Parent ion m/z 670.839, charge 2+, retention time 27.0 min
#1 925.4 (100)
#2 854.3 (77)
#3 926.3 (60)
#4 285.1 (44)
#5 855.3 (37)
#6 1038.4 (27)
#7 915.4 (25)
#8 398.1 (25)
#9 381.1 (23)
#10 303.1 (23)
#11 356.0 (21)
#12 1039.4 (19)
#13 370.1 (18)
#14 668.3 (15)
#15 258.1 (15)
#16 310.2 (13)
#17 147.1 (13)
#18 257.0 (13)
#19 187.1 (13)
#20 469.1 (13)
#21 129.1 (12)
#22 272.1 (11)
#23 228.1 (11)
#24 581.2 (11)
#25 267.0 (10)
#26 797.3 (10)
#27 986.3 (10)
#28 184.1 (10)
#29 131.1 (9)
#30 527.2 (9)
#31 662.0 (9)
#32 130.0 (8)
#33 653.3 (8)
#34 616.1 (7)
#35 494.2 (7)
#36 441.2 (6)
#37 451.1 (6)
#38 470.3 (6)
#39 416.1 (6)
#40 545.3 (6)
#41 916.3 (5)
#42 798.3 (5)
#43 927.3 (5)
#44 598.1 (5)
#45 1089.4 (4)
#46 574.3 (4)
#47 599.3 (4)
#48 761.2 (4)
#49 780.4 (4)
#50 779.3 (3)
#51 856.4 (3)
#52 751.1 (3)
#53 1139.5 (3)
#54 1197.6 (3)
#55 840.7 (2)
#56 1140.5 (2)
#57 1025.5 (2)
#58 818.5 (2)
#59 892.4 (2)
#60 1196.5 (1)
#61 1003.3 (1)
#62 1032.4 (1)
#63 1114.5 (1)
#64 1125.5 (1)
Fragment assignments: y1 at 147.1 | y2 at 310.2 | y3 at 381.1 | y4 at 494.2 | y5 at 581.2 | y6 at 668.3 | y7 at 797.3 | y8 at 854.3 | y9 at 925.4 | y10 at 1038.4 | y11 at 1139.5 | y12 at 1196.5 | b4 at 303.1 | b5 at 416.1 | y1-H2O at 129.1 | y7-H2O at 779.3 | y7-NH3 at 780.4 | b3-H2O at 184.1 | b4-H2O at 285.1 | b5-H2O at 398.1 | b6-H2O at 469.1 | prec-H2O^2+ at 662.0 | y7 iso1 at 798.3 | y8 iso1 at 855.3 | y9 iso1 at 926.3 | y10 iso1 at 1039.4 | y11 iso1 at 1140.5
Putative peptide: GSGTIAGESSLAYK
Estimated probability: 0.99
Formula: C57H93N15O22
Explained intensity: 68%
Bond coverage: 12 of 13
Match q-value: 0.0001
Observed mass: 1339.663 Da

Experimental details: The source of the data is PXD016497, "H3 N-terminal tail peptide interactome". Organism of origin: Xenopus laevis. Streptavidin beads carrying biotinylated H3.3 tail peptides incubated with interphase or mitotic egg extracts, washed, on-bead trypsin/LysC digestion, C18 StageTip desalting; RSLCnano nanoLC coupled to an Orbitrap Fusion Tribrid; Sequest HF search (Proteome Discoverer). Sample conditions: material: egg extract; extract: biotinylated H3.3 N-terminal tail peptide pull-down, streptavidin beads. Digested with trypsin. Tandem mass spectra were obtained by HCD. Fragment masses are of low resolution, good to about 0.5 m/z.